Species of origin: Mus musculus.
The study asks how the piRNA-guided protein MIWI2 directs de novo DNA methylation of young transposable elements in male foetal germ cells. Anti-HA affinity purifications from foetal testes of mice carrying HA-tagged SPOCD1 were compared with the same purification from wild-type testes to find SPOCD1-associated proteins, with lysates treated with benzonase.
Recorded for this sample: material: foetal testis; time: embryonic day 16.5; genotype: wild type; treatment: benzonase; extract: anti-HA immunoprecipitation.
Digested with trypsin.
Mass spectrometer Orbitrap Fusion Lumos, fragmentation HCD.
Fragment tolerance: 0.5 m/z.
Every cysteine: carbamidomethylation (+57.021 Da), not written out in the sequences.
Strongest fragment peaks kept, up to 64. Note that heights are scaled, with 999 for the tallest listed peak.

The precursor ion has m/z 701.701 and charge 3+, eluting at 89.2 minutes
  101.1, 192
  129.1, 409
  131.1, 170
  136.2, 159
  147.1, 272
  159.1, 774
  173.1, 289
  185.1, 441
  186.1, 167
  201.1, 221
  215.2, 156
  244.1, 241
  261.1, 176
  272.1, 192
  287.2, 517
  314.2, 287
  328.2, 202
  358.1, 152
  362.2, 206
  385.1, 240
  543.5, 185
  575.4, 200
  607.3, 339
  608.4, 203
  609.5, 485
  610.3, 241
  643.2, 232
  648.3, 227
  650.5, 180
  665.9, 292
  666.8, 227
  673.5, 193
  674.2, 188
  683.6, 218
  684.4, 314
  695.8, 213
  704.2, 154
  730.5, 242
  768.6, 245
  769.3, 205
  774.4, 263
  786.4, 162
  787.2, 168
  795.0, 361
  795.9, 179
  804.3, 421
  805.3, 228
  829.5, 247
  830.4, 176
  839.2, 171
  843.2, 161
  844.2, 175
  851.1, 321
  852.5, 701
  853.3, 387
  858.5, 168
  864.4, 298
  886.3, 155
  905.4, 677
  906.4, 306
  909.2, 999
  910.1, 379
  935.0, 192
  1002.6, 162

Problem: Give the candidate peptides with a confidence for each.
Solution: TGQLDELEKAITTQNVNTK - almost certain

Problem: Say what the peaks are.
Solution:
m/z 147.1: y1
m/z 362.2: y3
m/z 575.4: y5
m/z 804.3: y7
m/z 905.4: y8
m/z 609.5: y11²⁺
m/z 674.2: y12²⁺
m/z 730.5: y13²⁺
m/z 795.0: y14²⁺
m/z 852.5: y15²⁺
m/z 909.2: y16²⁺
m/z 159.1: b2
m/z 287.2: b3
m/z 886.3: b8
m/z 543.5: b10²⁺
m/z 650.5: b12²⁺
m/z 129.1: y1-H2O
m/z 131.1: a2
m/z 695.8: precursor-H2O³⁺
m/z 805.3: y7+i
m/z 906.4: y8+i

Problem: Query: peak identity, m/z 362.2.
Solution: The ion observed at m/z 362.2 is y3. It represents the last 3 residues (NTK), charge 1+.

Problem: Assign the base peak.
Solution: m/z 909.2 corresponds to y16²⁺, i.e. the last 16 residues (LDELEKAITTQNVNTK), charge 2+.

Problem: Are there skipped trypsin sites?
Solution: The count is 1, after K9.